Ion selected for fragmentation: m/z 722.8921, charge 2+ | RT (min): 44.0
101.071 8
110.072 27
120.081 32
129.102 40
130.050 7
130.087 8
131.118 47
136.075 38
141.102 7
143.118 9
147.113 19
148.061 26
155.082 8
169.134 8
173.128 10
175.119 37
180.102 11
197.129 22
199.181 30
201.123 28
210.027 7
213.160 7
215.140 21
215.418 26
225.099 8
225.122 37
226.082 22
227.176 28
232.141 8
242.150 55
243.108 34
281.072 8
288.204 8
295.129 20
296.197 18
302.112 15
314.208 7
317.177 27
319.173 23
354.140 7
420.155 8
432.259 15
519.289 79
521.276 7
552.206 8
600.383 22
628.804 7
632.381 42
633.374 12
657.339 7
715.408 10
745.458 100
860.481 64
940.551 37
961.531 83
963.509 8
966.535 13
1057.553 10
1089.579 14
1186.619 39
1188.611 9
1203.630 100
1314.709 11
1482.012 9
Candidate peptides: {"IQNQTDLLSLSGR": "secure, 99%"}
Modifications: none | Chemical formula: C60H105N19O22 | Calculated monoisotopic mass: 1443.7682 Da | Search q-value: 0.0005 | Order not shown by the fragments: I1-Q2
Explained peaks: 1203.630 is y11, 745.458 is y7, 961.531 is y9, 519.289 is y5, 860.481 is y8, 242.150 is b2, 632.381 is y6, 1186.619 is y11-NH3, 225.122 is b2-NH3, 175.119 is y1, 243.108 is internal QN, 199.181 is internal LL-CO, 201.123 is internal LS, 227.176 is internal LL, 319.173 is y3, 296.197 is internal LLS-H2O, 432.259 is y4, 1089.579 is y10, 173.128 is internal LS-CO, 232.141 is y2, 101.071 is immonium Q, 657.339 is y12-H2O++, 314.208 is internal LLS

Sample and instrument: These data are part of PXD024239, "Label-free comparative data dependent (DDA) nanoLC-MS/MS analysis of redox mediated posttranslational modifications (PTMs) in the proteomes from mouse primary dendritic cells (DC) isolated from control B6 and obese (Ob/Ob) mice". organism=Mus musculus. Cleaved with trypsin. Mass spectrometer: Q Exactive HF.